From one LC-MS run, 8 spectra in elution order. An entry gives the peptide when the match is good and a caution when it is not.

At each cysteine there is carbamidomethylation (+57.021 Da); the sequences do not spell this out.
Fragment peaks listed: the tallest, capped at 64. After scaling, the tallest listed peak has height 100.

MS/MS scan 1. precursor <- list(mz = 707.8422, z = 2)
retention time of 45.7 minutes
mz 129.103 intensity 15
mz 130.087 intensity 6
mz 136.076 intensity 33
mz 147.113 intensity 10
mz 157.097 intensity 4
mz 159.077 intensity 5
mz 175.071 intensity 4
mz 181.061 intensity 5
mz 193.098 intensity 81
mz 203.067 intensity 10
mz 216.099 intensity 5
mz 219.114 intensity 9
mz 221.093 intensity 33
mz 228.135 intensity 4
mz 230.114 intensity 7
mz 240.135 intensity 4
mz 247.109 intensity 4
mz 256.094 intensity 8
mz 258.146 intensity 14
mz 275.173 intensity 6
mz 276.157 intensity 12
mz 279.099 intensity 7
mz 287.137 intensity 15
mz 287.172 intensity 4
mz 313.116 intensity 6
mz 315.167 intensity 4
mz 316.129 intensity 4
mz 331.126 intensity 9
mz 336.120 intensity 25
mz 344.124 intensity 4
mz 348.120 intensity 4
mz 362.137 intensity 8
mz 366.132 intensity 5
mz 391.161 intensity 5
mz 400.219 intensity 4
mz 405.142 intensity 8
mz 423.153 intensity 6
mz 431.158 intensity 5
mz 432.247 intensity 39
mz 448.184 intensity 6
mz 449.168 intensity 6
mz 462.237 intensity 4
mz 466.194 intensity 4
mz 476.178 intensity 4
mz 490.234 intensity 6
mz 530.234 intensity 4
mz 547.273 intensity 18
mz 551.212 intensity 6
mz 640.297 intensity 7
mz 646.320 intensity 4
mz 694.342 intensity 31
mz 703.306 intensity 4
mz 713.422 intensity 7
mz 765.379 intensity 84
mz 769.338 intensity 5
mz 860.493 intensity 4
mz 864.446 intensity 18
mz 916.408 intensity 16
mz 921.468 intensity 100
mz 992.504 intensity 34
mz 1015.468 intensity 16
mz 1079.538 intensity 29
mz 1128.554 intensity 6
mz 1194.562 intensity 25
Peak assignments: [(147.113, "y(1) +K"), (275.173, "y(2) +Q"), (640.297, "y(5) +SYD"), (769.338, "y(6) +E"), (916.408, "y(7) +F"), (1015.468, "y(8) +V"), (1128.554, "y(9) +I"), (159.077, "b(2) +TG"), (287.137, "b(3) +Q"), (400.219, "b(4) +I"), (129.103, "y(1)-H2O"), (130.087, "y(1)-NH3"), (258.146, "y(2)-NH3"), (136.076, "imm Y")]
Ranking:
1. TGQIVFESYDQK	90%
Formula: C63H95N15O22 | Monoisotopic mass: 1413.6776 Da | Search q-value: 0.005

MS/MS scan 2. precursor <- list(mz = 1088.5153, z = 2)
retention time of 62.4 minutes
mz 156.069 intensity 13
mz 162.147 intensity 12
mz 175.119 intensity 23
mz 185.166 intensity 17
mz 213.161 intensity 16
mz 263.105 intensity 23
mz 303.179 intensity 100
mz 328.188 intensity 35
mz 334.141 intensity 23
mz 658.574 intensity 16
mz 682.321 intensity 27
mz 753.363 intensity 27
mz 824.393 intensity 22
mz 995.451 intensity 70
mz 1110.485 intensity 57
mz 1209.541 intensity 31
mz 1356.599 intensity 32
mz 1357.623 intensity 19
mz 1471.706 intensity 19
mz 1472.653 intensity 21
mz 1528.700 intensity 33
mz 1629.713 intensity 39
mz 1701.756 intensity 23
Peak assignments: [(175.119, "y(1) +R"), (303.179, "y(2) +Q"), (682.321, "y(5) +TYD"), (753.363, "y(6) +A"), (824.393, "y(7) +A"), (995.451, "y(9) +GN"), (1110.485, "y(10) +D"), (1209.541, "y(11) +V"), (1356.599, "y(12) +F"), (1629.713, "y(15) +TGD"), (213.161, "b(2) +LV"), (328.188, "b(3) +D"), (185.166, "a(2)"), (263.105, "internal DF"), (334.141, "internal DFA")]
Ranking:
1. LVDFATGDFVDGNAATYDQR via the M+1 peak	99%
Formula: C95H139N25O34 | Monoisotopic mass: 2173.9916 Da | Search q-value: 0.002

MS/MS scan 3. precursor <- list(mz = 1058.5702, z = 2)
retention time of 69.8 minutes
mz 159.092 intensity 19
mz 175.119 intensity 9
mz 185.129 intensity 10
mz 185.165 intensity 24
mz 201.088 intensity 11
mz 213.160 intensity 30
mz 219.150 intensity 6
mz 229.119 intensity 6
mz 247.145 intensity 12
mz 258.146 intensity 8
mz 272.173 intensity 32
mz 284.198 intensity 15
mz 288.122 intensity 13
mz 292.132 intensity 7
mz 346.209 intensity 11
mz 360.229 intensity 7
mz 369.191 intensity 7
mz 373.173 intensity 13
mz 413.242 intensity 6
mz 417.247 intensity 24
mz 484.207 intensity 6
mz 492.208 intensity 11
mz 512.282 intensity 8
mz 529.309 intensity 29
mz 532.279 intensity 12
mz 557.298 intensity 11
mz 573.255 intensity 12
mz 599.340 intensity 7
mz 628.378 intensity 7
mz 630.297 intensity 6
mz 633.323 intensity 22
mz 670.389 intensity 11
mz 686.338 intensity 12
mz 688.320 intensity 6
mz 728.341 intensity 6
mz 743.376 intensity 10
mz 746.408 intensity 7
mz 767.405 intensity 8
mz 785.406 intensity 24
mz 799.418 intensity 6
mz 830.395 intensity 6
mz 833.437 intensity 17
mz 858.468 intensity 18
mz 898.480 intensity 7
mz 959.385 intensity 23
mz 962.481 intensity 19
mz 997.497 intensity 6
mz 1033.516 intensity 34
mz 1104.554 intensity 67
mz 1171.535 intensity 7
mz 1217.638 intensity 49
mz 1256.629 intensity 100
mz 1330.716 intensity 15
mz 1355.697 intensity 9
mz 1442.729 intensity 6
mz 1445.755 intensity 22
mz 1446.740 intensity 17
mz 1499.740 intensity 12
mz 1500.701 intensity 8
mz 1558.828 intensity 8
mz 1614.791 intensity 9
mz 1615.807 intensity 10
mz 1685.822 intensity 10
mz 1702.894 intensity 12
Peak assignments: [(346.209, "y(3) +AQK"), (417.247, "y(4) +A"), (532.279, "y(5) +D"), (633.323, "y(6) +T"), (746.408, "y(7) +L"), (833.437, "y(8) +S"), (962.481, "y(9) +E"), (1033.516, "y(10) +A"), (1104.554, "y(11) +A"), (1217.638, "y(12) +I"), (1330.716, "y(13) +I"), (1445.755, "y(14) +D"), (1558.828, "y(15) +L"), (1702.894, "y(17) +SG"), (213.160, "b(2) +VL"), (284.198, "b(3) +A"), (413.242, "b(4) +E"), (557.298, "b(6) +SG"), (785.406, "b(8) +LD"), (898.480, "b(9) +I"), (258.146, "y(2)-NH3"), (799.418, "y(16)-H2O++"), (767.405, "b(8)-H2O"), (185.165, "a(2)"), (185.129, "internal LA"), (201.088, "internal AE"), (229.119, "internal LD"), (288.122, "internal AES"), (373.173, "internal SGLD")]
Ranking:
1. VLAESGLDIIAAESLTDAAQK via the M+1 peak	99%
Formula: C91H155N23O34 | Monoisotopic mass: 2114.1107 Da | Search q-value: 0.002

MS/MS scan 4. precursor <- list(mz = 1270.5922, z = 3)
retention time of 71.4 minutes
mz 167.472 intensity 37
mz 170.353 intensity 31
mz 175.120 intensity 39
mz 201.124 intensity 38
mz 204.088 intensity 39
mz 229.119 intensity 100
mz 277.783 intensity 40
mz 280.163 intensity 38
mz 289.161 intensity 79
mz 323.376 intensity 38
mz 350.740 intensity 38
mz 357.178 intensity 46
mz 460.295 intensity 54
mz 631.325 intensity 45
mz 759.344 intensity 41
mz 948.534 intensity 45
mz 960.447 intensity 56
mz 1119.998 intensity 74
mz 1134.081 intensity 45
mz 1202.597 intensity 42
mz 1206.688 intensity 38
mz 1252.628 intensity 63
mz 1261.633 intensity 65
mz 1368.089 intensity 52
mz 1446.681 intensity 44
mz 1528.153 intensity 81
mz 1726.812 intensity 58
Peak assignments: [(175.120, "y(1) +R"), (289.161, "y(2) +N"), (631.325, "y(5) +NLD"), (960.447, "y(8) +TNN"), (1202.597, "y(10) +NK"), (759.344, "y(13)++ +EGE"), (1119.998, "y(20)++"), (1368.089, "y(24)++"), (229.119, "b(2) +VE"), (1261.633, "b(12)-NH3"), (201.124, "a(2)"), (357.178, "internal IQD")]
Ranking:
1. VEIQDGLYGVGFYEGEFTTADEGENKTNNNLDNR via the M+1 peak	85%
Formula: C163H242N44O62 | Monoisotopic mass: 3807.7136 Da | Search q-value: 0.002

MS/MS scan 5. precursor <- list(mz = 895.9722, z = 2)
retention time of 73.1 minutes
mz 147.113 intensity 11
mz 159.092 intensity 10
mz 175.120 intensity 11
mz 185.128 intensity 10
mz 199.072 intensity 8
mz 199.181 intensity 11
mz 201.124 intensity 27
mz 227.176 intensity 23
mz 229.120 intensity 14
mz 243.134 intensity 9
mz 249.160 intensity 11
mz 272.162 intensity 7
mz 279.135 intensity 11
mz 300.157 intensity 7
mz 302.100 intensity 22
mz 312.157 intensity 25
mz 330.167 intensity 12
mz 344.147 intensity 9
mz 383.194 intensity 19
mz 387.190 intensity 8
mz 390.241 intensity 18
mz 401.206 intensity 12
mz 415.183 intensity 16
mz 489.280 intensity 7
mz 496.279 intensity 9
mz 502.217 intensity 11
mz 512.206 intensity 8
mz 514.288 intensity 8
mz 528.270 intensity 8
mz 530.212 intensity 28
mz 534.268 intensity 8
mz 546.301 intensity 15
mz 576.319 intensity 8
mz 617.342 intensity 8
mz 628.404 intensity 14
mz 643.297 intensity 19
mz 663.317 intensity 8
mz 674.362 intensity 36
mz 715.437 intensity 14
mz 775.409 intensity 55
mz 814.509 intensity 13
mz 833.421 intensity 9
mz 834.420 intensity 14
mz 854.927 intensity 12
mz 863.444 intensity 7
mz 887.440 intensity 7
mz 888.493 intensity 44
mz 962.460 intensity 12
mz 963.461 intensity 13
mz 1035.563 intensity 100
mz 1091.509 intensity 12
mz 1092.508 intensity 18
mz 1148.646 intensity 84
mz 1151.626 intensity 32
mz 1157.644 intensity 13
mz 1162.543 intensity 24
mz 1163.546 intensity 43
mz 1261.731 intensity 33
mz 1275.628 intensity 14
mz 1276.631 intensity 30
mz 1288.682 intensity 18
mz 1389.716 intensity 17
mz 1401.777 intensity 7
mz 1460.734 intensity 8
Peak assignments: [(147.113, "y(1) +K"), (534.268, "y(4) +NSW"), (663.317, "y(5) +E"), (833.421, "y(7) +GI"), (962.460, "y(8) +E"), (1091.509, "y(9) +E"), (1162.543, "y(10) +A"), (1275.628, "y(11) +L"), (330.167, "b(3) +ESL"), (401.206, "b(4) +A"), (514.288, "b(5) +L"), (199.072, "b(2)-H2O"), (312.157, "b(3)-H2O"), (383.194, "b(4)-H2O"), (496.279, "b(5)-H2O"), (159.092, "imm W"), (834.420, "y(7) iso1"), (963.461, "y(8) iso1"), (1092.508, "y(9) iso1"), (1163.546, "y(10) iso1"), (1276.631, "y(11) iso1")]
Ranking:
1. ESLALLAEEGIENSWK via the M+2 peak	90%
Formula: C79H125N19O28 | Monoisotopic mass: 1787.8941 Da | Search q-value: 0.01

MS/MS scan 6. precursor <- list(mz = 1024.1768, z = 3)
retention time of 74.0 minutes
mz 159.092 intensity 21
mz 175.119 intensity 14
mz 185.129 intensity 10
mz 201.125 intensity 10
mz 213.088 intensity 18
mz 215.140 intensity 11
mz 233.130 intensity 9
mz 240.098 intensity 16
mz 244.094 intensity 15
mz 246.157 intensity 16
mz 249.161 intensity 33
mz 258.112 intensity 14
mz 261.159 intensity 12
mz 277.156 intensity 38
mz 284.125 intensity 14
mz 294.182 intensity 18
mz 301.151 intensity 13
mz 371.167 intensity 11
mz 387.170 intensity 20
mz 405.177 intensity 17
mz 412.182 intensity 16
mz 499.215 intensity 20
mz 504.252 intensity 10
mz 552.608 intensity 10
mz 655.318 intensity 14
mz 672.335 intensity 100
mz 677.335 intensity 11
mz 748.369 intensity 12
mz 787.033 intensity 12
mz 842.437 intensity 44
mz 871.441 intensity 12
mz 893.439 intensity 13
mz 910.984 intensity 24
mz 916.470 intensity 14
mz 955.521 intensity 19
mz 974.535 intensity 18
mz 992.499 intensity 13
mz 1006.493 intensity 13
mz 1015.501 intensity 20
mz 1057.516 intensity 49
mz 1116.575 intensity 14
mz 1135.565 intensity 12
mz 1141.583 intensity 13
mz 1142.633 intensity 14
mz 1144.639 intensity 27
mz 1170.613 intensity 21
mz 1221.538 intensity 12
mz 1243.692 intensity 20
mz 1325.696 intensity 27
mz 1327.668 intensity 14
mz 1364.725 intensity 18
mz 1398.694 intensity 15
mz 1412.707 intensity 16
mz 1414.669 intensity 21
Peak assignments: [(672.335, "y(6)"), (842.437, "y(8) +GL"), (955.521, "y(9) +L"), (1141.583, "y(10) +W"), (1325.696, "y(12) +PS"), (1412.707, "y(13) +S"), (258.112, "b(2) +EQ"), (405.177, "b(3) +F"), (240.098, "b(2)-H2O"), (387.170, "b(3)-H2O"), (284.125, "internal PDA"), (412.182, "internal PDAQ"), (499.215, "internal PDAQS"), (159.092, "imm W")]
Ranking:
1. EQFLQWTEALPDAQSPSWLGLPNNAEK via the M+1 peak	85%
Formula: C139H205N35O44 | Monoisotopic mass: 3068.4880 Da | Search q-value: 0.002

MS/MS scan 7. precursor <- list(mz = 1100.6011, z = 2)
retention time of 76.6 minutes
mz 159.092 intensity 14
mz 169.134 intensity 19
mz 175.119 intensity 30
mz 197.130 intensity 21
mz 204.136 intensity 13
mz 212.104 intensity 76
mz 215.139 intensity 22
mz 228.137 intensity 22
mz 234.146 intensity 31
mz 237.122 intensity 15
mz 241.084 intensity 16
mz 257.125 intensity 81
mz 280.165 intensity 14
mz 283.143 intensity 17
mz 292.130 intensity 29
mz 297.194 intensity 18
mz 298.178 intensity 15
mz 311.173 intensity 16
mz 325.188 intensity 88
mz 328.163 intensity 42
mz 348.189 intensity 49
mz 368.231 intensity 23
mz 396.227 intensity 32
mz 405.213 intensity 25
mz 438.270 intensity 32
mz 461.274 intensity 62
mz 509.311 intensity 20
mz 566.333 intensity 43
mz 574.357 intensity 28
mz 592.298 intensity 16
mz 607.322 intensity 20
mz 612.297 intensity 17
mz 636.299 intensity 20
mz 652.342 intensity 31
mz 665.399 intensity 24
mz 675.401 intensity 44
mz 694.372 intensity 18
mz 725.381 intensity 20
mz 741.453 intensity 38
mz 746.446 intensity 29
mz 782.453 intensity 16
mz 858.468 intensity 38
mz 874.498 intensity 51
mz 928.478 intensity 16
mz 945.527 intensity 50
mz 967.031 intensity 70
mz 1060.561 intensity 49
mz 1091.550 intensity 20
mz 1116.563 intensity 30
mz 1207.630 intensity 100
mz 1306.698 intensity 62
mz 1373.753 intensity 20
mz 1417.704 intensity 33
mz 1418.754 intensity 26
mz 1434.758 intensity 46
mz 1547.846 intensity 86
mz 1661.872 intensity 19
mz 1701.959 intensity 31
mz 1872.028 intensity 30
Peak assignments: [(234.146, "y(2) +SK"), (348.189, "y(3) +N"), (461.274, "y(4) +I"), (574.357, "y(5) +I"), (675.401, "y(6) +T"), (746.446, "y(7) +A"), (874.498, "y(9) +GA"), (945.527, "y(10) +A"), (1060.561, "y(11) +D"), (1207.630, "y(12) +F"), (1306.698, "y(13) +V"), (1434.758, "y(14) +Q"), (1547.846, "y(15) +L"), (1872.028, "y(18) +PNI"), (257.125, "b(3) +AGQ"), (328.163, "b(4) +A"), (652.342, "b(7) +PNI"), (197.130, "internal TI-H2O"), (212.104, "internal PN"), (215.139, "internal TI"), (228.137, "internal NI"), (283.143, "internal APN"), (325.188, "internal PNI"), (396.227, "internal APNI"), (438.270, "internal PNIL"), (566.333, "internal PNILQ"), (665.399, "internal PNILQV")]
Ranking:
1. AGQAPNILQVFDAGAATIINSK via the M+1 peak	99%
Formula: C97H159N27O31 | Monoisotopic mass: 2198.1695 Da | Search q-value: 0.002

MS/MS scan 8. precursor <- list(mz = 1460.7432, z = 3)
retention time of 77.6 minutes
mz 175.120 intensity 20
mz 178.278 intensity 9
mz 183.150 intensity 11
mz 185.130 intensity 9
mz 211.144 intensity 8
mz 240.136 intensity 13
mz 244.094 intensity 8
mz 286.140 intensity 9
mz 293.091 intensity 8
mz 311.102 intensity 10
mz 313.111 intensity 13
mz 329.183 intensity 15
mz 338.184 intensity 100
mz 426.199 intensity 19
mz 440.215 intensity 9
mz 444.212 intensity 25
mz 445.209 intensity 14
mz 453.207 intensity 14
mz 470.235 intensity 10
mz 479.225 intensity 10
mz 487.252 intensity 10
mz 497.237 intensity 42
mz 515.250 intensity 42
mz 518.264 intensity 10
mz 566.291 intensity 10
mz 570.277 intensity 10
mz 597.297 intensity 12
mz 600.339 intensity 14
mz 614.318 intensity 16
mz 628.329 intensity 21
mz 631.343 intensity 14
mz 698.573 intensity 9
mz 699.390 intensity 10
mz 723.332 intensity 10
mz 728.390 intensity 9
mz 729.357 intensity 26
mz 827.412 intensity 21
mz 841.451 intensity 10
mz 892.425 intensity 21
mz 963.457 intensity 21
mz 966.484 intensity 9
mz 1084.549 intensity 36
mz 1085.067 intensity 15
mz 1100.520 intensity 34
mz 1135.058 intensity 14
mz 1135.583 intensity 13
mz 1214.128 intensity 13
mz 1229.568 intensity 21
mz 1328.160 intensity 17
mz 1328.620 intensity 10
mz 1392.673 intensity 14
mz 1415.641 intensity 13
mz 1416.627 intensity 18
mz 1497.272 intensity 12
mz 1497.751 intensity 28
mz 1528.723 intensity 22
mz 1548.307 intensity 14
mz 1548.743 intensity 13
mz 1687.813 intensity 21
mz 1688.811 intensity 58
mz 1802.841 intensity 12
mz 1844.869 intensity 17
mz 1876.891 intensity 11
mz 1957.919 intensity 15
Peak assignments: [(175.120, "y(1) +R"), (338.184, "y(2) +Y"), (453.207, "y(3) +D"), (566.291, "y(4) +I"), (729.357, "y(5) +Y"), (892.425, "y(6) +Y"), (963.457, "y(7) +A"), (1100.520, "y(8) +H"), (1229.568, "y(9) +E"), (1415.641, "y(10) +W"), (1528.723, "y(11) +L"), (1497.272, "y(25)++"), (244.094, "b(3) +ADG"), (444.212, "b(5) +SL"), (515.250, "b(6) +A"), (628.329, "b(7) +I"), (841.451, "b(9) +VN"), (313.111, "b(4)-H2O"), (426.199, "b(5)-H2O"), (497.237, "b(6)-H2O"), (487.252, "a(6)"), (600.339, "a(7)"), (183.150, "internal PI-CO"), (185.130, "internal LA"), (211.144, "internal PI"), (286.140, "internal EGV"), (329.183, "internal GSLA"), (570.277, "internal PITEE")]
Ranking:
1. ADGSLAIVNTSNAATPITEEGVTPLLTVDLWEHAYYIDYR via the M+1 peak	80%
2. ADGSLAIVNTSN[+0.9840]AATPITEEGVTPLLTVDLWEHAYYIDYR	10%
The 1 Da shift has two readings: isotope or deamidation.

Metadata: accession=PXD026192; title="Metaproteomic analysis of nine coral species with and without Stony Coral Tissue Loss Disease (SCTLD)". The sample: organism: Diploria labyrinthiformis; material: coral nubbin (tissue with skeleton). Peptides were produced with trypsin as the protease. The instrument used was Orbitrap Fusion Lumos.